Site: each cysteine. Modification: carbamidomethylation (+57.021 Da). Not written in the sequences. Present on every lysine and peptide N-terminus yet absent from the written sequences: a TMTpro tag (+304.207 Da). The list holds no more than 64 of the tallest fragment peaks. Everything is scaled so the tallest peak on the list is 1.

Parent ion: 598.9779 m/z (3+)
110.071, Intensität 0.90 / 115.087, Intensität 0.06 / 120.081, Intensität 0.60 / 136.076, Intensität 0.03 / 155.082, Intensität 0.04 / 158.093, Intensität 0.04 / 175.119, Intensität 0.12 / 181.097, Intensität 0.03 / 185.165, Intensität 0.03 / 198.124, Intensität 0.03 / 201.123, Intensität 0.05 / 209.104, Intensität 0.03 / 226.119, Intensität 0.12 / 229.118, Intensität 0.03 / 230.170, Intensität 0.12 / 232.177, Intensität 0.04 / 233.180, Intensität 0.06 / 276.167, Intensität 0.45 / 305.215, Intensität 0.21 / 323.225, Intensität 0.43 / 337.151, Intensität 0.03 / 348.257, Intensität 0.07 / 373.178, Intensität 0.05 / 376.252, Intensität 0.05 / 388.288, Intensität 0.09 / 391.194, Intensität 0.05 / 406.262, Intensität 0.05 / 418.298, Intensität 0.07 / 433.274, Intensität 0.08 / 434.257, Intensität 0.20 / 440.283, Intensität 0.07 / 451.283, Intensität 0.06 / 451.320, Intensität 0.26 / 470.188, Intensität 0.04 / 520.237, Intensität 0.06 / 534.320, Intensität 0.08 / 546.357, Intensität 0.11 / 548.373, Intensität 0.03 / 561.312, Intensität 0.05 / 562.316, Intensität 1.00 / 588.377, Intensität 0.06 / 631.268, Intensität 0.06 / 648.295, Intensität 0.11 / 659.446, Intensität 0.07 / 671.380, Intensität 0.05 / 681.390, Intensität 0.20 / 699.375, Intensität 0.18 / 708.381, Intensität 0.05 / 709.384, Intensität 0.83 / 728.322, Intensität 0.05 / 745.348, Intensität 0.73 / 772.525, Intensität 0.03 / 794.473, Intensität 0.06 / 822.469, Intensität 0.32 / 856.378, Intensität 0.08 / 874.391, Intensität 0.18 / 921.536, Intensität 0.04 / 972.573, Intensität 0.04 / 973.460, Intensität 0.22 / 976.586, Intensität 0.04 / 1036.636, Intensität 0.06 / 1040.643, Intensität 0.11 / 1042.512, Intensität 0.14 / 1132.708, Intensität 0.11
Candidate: EQFLVEPQEDTR
Confidence in the match: 0.99
Also possible: n/a
Mods: only the fixed ones
Mass error: -0.1 ppm
Explained intensity: 62%
Backbone bonds with an ion: 11 of 11
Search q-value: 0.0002
From protein: Ubiquitin carboxyl-terminal hydrolase 11 (Usp11, Q5D006)
Location: 179-190
Observed mass: 1793.912 Da
Stretches of unproven order: none
Annotation:
110.071, Intensität 0.90 ? / 115.087, Intensität 0.06 ? / 120.081, Intensität 0.60 immonium F / 136.076, Intensität 0.03 ? / 155.082, Intensität 0.04 ? / 158.093, Intensität 0.04 y1-NH3 / 175.119, Intensität 0.12 y1 / 181.097, Intensität 0.03 ? / 185.165, Intensität 0.03 ? / 198.124, Intensität 0.03 int. PQ-CO / 201.123, Intensität 0.05 int. VE-CO / 209.104, Intensität 0.03 ? / 226.119, Intensität 0.12 int. PQ / 229.118, Intensität 0.03 int. VE / 230.170, Intensität 0.12 ? / 232.177, Intensität 0.04 ? / 233.180, Intensität 0.06 ? / 276.167, Intensität 0.45 y2 / 305.215, Intensität 0.21 cleaved tag / 323.225, Intensität 0.43 ? / 337.151, Intensität 0.03 ? / 348.257, Intensität 0.07 ? / 373.178, Intensität 0.05 y6(2+) / 376.252, Intensität 0.05 ? / 388.288, Intensität 0.09 ? / 391.194, Intensität 0.05 y3 / 406.262, Intensität 0.05 a1 / 418.298, Intensität 0.07 ? / 433.274, Intensität 0.08 ? / 434.257, Intensität 0.20 b1 / 440.283, Intensität 0.07 ? / 451.283, Intensität 0.06 ? / 451.320, Intensität 0.26 ? / 470.188, Intensität 0.04 int. PQED / 520.237, Intensität 0.06 y4 / 534.320, Intensität 0.08 a2 / 546.357, Intensität 0.11 ? / 548.373, Intensität 0.03 ? / 561.312, Intensität 0.05 ? / 562.316, Intensität 1.00 b2 / 588.377, Intensität 0.06 ? / 631.268, Intensität 0.06 y5-NH3 / 648.295, Intensität 0.11 y5 / 659.446, Intensität 0.07 ? / 671.380, Intensität 0.05 ? / 681.390, Intensität 0.20 a3 / 699.375, Intensität 0.18 ? / 708.381, Intensität 0.05 ? / 709.384, Intensität 0.83 b3 / 728.322, Intensität 0.05 y6-NH3 / 745.348, Intensität 0.73 y6 / 772.525, Intensität 0.03 ? / 794.473, Intensität 0.06 a4 / 822.469, Intensität 0.32 b4 / 856.378, Intensität 0.08 y7-H2O / 874.391, Intensität 0.18 y7 / 921.536, Intensität 0.04 b5 / 972.573, Intensität 0.04 ? / 973.460, Intensität 0.22 y8 / 976.586, Intensität 0.04 ? / 1036.636, Intensität 0.06 ? / 1040.643, Intensität 0.11 ? / 1042.512, Intensität 0.14 ? / 1132.708, Intensität 0.11 ?

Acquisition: Sample species: Rattus norvegicus. Recorded for this sample: material: hippocampus; time: aged (70 weeks old at start); tmt mix: ethanol gavage and water gavage rats; fraction: 12. enzyme=trypsin. The instrument used was Q Exactive HF.